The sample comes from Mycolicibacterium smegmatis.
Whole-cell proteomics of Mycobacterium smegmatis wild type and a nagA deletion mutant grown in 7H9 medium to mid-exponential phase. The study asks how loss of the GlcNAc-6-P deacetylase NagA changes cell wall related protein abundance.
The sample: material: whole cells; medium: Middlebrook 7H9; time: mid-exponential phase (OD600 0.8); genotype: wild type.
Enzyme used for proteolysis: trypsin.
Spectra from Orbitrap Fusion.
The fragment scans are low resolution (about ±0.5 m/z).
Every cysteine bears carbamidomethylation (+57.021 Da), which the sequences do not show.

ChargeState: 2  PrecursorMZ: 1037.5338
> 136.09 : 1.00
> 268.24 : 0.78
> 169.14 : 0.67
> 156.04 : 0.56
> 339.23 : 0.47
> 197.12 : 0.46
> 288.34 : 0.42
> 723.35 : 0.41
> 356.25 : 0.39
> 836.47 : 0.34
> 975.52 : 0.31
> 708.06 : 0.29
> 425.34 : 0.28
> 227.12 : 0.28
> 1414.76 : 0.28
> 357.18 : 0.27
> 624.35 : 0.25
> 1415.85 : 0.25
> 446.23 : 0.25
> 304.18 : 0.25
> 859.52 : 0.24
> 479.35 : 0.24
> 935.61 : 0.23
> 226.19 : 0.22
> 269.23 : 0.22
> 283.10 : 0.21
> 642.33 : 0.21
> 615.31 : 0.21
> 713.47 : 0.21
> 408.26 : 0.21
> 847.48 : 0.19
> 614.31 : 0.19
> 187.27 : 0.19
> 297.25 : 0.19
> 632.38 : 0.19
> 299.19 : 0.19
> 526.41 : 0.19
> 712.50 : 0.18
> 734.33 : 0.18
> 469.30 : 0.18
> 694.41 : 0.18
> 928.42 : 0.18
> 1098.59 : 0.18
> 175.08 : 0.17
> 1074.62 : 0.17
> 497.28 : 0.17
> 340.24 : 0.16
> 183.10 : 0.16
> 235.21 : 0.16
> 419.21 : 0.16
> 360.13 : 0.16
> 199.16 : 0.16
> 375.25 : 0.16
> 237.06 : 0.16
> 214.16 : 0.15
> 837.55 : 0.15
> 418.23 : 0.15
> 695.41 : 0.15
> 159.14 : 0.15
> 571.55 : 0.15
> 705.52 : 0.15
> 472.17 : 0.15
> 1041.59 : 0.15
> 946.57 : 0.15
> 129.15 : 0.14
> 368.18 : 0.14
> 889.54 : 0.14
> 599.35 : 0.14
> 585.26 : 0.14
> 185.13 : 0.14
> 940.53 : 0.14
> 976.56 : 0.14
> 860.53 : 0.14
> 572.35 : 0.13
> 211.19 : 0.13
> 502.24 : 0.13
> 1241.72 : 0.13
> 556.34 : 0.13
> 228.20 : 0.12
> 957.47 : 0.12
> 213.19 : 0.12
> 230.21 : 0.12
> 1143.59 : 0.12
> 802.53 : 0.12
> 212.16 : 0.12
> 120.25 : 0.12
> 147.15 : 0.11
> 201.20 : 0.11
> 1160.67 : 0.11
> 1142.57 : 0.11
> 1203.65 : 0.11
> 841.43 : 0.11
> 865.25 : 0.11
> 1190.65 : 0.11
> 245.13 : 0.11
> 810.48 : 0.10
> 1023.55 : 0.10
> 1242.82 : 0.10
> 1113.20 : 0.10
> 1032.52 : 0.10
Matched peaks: [(120.25, "Imm-F"), (136.09, "Imm-Y"), (156.04, "y1+"), (159.14, "b2+"), (237.06, "y2-H2O+"), (304.18, "b3-H2O+"), (356.25, "y3+"), (419.21, "b4+"), (469.30, "y4+"), (556.34, "y5+"), (632.38, "a7+"), (642.33, "b7-H2O+"), (708.06, "y14++"), (802.53, "y7+"), (889.54, "y8+"), (1414.76, "y14+"), (1415.85, "y14+ isotope")]
Top candidate: GTYPVAAPGAAQTSVFSITVH (good, 90%)
Modifications: none | Theoretical neutral mass: 2073.0531 Da | Error: -0.0 ppm | Explained intensity: 22% | Cleavages seen: 9 of 20 | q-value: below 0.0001 | From protein: Aldose 1-epimerase subfamily protein (MSMEG_0717, A0QQD7) | Neutral mass: 2073.053 Da | Order taken from the database: G1-T2, Y3-P4, V5-A7, P8-T13, V15-F16, T19-V20